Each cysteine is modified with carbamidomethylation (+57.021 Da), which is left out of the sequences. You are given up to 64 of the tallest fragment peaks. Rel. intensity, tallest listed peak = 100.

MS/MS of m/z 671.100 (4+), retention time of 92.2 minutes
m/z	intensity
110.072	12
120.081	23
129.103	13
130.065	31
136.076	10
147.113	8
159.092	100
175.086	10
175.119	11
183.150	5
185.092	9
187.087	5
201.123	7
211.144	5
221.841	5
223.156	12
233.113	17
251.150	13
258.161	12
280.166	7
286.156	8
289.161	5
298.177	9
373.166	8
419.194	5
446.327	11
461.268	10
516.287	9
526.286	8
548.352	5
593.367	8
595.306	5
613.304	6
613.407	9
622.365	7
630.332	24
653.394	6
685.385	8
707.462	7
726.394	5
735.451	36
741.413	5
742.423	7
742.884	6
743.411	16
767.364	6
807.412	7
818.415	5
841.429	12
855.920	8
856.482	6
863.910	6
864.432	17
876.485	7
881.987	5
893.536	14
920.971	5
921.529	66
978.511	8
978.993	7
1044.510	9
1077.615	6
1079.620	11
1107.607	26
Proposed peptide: PSILDSLDLNEDEREVLINNINR
Reliability: high, 99%
Runners-up: n/a
Modifications: none; Cleavages seen: 15 of 22; Protein: Eukaryotic translation initiation factor 2 subunit 1 (EIF2S1, P05198); Species: Homo sapiens; Order taken from the database: P1-S2, L4-D5, S6-L7, E13-E15, V16-L17, N20-I21
Fragment annotation:
110.072	12	?
120.081	23	?
129.103	13	?
130.065	31	?
136.076	10	?
147.113	8	?
159.092	100	?
175.086	10	?
175.119	11	y1
183.150	5	?
185.092	9	b2
187.087	5	?
201.123	7	?
211.144	5	?
221.841	5	?
223.156	12	?
233.113	17	?
251.150	13	?
258.161	12	?
280.166	7	b3-H2O
286.156	8	?
289.161	5	y2
298.177	9	b3
373.166	8	?
419.194	5	?
446.327	11	?
461.268	10	?
516.287	9	y4
526.286	8	b5
548.352	5	?
593.367	8	?
595.306	5	b6-H2O
613.304	6	y5-NH3
613.407	9	?
622.365	7	?
630.332	24	y5
653.394	6	?
685.385	8	y11²⁺
707.462	7	?
726.394	5	b7
735.451	36	?
741.413	5	?
742.423	7	?
742.884	6	y12²⁺
743.411	16	y6
767.364	6	?
807.412	7	y13²⁺
818.415	5	?
841.429	12	b8
855.920	8	y14-NH3²⁺
856.482	6	?
863.910	6	b15²⁺
864.432	17	y14²⁺
876.485	7	?
881.987	5	?
893.536	14	?
920.971	5	y15²⁺
921.529	66	?
978.511	8	y16²⁺
978.993	7	?
1044.510	9	?
1077.615	6	?
1079.620	11	?
1107.607	26	?

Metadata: Taxon: Homo sapiens. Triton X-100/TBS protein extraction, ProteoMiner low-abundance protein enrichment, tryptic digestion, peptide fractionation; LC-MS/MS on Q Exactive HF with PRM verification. The sample: material: liver tissue; method: LC-MS/MS, Q Exactive HF. Fragmentation by HCD.